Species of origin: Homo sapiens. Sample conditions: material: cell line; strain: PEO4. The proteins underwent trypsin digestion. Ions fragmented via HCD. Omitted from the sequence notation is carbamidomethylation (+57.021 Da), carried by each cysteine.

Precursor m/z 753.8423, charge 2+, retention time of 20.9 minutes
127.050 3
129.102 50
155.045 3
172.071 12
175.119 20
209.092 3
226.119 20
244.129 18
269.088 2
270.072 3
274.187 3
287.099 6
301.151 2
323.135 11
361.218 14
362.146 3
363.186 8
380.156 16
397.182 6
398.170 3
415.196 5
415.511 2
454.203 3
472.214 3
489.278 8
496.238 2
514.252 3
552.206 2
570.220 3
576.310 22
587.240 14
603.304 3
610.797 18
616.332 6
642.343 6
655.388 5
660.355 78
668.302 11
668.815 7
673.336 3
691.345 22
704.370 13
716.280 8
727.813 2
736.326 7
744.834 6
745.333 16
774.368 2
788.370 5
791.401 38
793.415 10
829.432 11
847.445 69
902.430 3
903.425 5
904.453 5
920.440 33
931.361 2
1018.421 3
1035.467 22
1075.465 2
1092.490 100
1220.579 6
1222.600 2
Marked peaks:
ion	m/z
y1+ +R	175.119
y2+ +V	274.187
y3+ +S	361.218
y4+ +Q	489.278
y5+ +S	576.310
y6+ +Q	704.370
y7+ +S	791.401
y8+ +E	920.440
y9+ +D	1035.467
y10+ +G	1092.490
y11+ +K	1220.579
y11++	610.797
y12++ +D	668.302
b2+ +GN	172.071
b3+ +D	287.099
b4+ +K	415.196
b5+ +G	472.214
b6+ +D	587.240
b7+ +E	716.280
y7-NH3+	774.368
y8-H2O+	902.430
y8-NH3+	903.425
y10-NH3+	1075.465
b2-NH3+	155.045
b3-H2O+	269.088
b3-NH3+	270.072
b4-H2O+	397.182
b4-NH3+	398.170
b5-H2O+	454.203
b6-NH3+	570.220
precursor-H2O++	744.834
precursor-NH3++	745.333
DK internal	244.129
DKG internal	301.151
Sequence: GNDKGDESQSQSVR
P(correct): 99%
Mods: none
Molecular formula: C57H95N21O27
Calculated mass: 1505.6706 Da
Precursor error: -0.4 ppm
Explained intensity: 54%
Cleavages seen: 12 of 13
Protein match: Target of EGR1 protein 1 (TOE1, Q96GM8)
Position in protein: 161-174
Observed mass: 1505.670 Da
Residues whose order the peaks leave open: G1-N2